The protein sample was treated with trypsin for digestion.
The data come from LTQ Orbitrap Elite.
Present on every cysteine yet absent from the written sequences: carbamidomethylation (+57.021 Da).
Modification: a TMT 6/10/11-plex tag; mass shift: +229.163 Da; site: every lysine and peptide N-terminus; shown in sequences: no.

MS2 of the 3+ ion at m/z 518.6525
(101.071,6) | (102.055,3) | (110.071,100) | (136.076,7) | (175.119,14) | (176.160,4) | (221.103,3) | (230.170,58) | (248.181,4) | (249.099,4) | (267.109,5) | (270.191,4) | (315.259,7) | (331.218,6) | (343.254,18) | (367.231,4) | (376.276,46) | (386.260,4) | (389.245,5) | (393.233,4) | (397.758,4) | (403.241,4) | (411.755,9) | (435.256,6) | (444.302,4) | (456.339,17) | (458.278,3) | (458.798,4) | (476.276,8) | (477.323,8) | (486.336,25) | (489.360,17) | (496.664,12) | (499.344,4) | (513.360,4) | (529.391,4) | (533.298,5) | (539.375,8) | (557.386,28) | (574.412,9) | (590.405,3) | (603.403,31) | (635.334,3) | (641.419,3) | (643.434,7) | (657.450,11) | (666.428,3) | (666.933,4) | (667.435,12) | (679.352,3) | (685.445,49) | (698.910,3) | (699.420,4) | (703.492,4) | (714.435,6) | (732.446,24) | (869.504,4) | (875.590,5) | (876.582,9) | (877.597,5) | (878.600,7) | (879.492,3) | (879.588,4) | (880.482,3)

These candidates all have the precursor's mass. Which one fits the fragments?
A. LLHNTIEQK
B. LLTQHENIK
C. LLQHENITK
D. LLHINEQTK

B fits best. A count of matched b and y ions gives 3 for A, 13 for B, 5 for C and 4 for D.

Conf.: almost certain, 99%
Peak assignments:
| m/z | ion |
|---|---|
| 376.276 | y1 |
| 489.360 | y2 |
| 603.403 | y3 |
| 732.446 | y4 |
| 869.504 | y5 |
| 435.256 | y5²⁺ |
| 343.254 | b1 |
| 456.339 | b2 |
| 557.386 | b3 |
| 685.445 | b4 |
| 411.755 | b5²⁺ |
| 476.276 | b6²⁺ |
| 533.298 | b7²⁺ |
| 714.435 | y4-H2O |
| 539.375 | b3-H2O |
| 667.435 | b4-H2O |
| 403.241 | b5-NH3²⁺ |
| 315.259 | a1 |
| 529.391 | a3 |
| 657.450 | a4 |
| 249.099 | internal HE-H2O |
| 267.109 | internal HE |
| 101.071 | immonium Q |
| 102.055 | immonium E |
| 110.071 | immonium H |
| 230.170 | intact tag |